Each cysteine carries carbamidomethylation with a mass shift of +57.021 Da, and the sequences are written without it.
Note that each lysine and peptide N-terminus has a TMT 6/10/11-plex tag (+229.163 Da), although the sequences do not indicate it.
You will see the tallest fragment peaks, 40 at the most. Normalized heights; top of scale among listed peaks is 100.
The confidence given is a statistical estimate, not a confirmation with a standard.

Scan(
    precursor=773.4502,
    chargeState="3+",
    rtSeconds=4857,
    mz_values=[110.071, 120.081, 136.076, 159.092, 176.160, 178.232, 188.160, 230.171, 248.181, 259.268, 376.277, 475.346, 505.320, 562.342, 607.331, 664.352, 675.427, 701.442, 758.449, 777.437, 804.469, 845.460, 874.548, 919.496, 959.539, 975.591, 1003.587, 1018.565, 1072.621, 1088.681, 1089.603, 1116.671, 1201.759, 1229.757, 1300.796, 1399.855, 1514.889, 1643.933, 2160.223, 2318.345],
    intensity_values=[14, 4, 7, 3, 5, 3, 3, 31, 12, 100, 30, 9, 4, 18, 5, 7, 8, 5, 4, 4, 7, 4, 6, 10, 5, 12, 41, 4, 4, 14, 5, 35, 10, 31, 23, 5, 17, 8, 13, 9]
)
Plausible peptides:
1. ASKEELLAVDEIGEK: 99%
Modifications: only the fixed ones | Error: -2.7 ppm | Organism: Bacillus subtilis | Precursor neutral mass: 2317.329 Da | Residues the ladder does not order: A1-E4
Assigned peaks: 230.171 intact tag | 376.277 y1 | 505.320 y2 | 562.342 y3 | 675.427 y4 | 804.469 y5 | 874.548 b4 | 919.496 y6 | 975.591 a5 | 1003.587 b5 | 1018.565 y7 | 1088.681 a6 | 1089.603 y8 | 1116.671 b6 | 1201.759 a7 | 1229.757 b7 | 1300.796 b8 | 1399.855 b9 | 1514.889 b10 | 1643.933 b11 | 2318.345 precursor

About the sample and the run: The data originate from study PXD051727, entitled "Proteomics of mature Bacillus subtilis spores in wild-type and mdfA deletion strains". Organism of origin: Bacillus subtilis PY79. Sample conditions: strain: PY79; material: mature spores; extract: high pH reversed-phase peptide fraction; fraction: 3. Proteolysis: trypsin. MS instrument: Orbitrap Fusion.